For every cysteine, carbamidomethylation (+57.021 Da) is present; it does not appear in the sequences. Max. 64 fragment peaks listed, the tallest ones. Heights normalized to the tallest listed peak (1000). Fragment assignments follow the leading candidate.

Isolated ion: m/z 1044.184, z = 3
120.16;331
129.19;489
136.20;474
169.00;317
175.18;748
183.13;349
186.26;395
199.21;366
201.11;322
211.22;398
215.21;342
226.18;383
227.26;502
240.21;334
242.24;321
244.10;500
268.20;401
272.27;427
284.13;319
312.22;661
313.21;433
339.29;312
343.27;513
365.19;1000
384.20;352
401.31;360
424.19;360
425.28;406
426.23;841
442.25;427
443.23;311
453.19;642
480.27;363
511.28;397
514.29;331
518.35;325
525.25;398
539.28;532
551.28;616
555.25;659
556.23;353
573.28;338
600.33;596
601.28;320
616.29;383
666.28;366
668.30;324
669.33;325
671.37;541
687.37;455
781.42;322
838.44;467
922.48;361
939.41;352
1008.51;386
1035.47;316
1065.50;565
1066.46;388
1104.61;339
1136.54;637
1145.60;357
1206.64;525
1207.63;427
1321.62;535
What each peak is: 365.19 [y(2)], 175.18 [y(1)], 1136.54 [y(11)], 551.28 [y(4)], 1065.50 [y(10)], 1321.62 [y(13)], 838.44 [y(7)], 1207.63 [y(12)], 1066.46 [y(10) isotope], 1008.51 [y(9)], 666.28 [y(5)], 480.27 [y(3)], 939.41 [b(9)]
Interpretation: SGQQPITNIPLTIM(+15.99)DAINAAGGLTADADW(+3.99)R
Confidence: 0.40
Other contenders: none of these - 0.60
Measured neutral mass: 3129.530 Da

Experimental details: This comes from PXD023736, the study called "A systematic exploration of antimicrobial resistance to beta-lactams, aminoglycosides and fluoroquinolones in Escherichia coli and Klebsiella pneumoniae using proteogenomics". Biological source: Escherichia coli. The sample: material: cell pellet; medium: Mueller-Hinton II broth; time: overnight culture. The proteins were cleaved with trypsin. Recorded with HCD fragmentation (instrument: Orbitrap Fusion Lumos). Fragment m/z values are accurate only to about 0.5.